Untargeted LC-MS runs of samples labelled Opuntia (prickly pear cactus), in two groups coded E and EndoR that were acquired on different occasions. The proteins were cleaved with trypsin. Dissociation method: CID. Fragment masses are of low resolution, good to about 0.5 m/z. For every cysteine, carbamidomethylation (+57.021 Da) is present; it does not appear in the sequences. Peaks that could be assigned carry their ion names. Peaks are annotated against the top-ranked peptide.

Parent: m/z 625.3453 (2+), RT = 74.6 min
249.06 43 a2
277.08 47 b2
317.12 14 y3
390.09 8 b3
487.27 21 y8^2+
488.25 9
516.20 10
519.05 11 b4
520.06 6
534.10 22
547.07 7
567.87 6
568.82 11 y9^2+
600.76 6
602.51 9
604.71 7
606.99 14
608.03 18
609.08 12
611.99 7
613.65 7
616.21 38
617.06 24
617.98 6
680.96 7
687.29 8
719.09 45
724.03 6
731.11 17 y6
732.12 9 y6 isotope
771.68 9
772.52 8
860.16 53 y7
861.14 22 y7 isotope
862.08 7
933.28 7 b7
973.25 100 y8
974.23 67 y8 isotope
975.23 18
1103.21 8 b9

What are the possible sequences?
  LYIEDWIGLK	confident

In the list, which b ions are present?
b2, b3, b4, b7 and b9.